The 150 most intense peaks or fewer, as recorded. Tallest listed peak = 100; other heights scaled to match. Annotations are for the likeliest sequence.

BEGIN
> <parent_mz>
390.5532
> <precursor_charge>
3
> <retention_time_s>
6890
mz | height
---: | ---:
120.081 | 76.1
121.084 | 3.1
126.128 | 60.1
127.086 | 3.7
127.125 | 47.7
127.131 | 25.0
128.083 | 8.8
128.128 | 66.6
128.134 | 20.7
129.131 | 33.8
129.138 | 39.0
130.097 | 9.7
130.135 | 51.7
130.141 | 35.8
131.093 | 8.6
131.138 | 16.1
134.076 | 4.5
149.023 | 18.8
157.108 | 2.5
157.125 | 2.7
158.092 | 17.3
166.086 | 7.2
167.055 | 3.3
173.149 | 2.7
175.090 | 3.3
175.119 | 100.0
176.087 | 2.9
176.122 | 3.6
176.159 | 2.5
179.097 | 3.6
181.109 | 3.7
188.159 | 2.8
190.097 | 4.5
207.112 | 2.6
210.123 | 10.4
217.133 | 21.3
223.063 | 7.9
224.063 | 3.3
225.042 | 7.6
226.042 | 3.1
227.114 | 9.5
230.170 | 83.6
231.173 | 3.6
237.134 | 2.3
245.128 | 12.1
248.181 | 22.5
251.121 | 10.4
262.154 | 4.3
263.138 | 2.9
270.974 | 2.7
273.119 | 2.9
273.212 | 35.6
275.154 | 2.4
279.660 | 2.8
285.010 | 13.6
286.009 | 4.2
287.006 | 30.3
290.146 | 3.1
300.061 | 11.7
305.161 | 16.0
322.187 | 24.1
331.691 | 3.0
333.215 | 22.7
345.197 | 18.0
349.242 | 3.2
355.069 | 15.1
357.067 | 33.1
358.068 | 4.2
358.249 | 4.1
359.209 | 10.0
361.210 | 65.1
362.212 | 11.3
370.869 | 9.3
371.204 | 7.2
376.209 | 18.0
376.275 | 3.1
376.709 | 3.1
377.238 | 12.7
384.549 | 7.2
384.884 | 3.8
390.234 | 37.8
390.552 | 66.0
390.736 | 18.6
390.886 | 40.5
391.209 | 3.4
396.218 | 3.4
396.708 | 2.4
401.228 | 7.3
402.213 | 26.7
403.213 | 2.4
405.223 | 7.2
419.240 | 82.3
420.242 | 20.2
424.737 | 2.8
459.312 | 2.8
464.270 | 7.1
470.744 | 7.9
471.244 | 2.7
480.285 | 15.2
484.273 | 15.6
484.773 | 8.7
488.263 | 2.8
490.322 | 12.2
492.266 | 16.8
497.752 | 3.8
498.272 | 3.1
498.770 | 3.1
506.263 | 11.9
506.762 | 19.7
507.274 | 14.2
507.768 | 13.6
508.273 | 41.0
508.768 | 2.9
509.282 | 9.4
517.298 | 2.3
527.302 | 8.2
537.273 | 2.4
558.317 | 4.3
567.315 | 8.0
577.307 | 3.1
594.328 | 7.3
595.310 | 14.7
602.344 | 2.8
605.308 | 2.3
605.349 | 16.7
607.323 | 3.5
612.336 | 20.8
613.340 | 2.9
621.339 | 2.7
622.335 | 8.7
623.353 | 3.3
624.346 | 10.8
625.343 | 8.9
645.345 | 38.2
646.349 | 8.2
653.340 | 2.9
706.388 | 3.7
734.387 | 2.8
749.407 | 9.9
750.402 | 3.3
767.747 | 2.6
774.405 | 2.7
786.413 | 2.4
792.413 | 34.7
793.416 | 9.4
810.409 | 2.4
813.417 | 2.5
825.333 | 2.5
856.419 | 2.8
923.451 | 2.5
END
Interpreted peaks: {"175.119": "y1", "322.187": "y2", "419.240": "y3", "210.123": "y3++", "331.691": "y5++", "405.223": "y6++", "361.210": "b1", "508.273": "b2", "595.310": "b3", "376.209": "b4++", "424.737": "b5++", "498.272": "b6++", "157.108": "y1-H2O", "158.092": "y1-NH3", "305.161": "y2-NH3", "401.228": "y3-H2O", "402.213": "y3-NH3", "558.317": "y4-NH3", "279.660": "y4-NH3++", "645.345": "y5-NH3", "792.413": "y6-NH3", "396.218": "y6-H2O++", "396.708": "y6-NH3++", "734.387": "b4-NH3", "333.215": "a1", "480.285": "a2", "567.315": "a3", "384.549": "parent-H2O+++", "390.552": "parent+++", "217.133": "internal PF-CO", "245.128": "internal PF", "391.209": "internal FSR", "488.263": "internal FSRP", "120.081": "imm. F", "230.170": "tag ion", "126.128": "reporter", "127.125": "reporter", "127.131": "reporter", "128.128": "reporter", "128.134": "reporter", "129.131": "reporter", "129.138": "reporter", "130.135": "reporter", "130.141": "reporter", "131.138": "reporter", "121.084": "imm. F 13C", "176.122": "y1 13C", "231.173": "tag ion 13C", "362.212": "b1 13C", "376.709": "b4++ 13C", "384.884": "parent-H2O+++ 13C", "390.886": "parent+++ 13C", "403.213": "y3-NH3 13C", "420.242": "y3 13C", "498.770": "b6++ 13C", "646.349": "y5-NH3 13C", "793.416": "y6-NH3 13C"}
Putative peptide: [TMT6plex]-MFSRPFR
Est. probability: 98%
Formula: C51[13C]4H85N14[15N]O11S
Monoisotopic mass: 1168.6378 Da
Error: -0.0 ppm
Residues whose order the peaks leave open: none

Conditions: The origin of the sample is Homo sapiens. Sample details: material: lung tissue; clinical group: never-smoker lung adenocarcinoma without EGFR or ALK alteration; extract: tryptic peptides, high-pH reversed-phase fraction, global proteome; fraction: 22. Peptides were produced with trypsin as the protease. The measurements used Q Exactive as the mass spectrometer and HCD for fragmentation.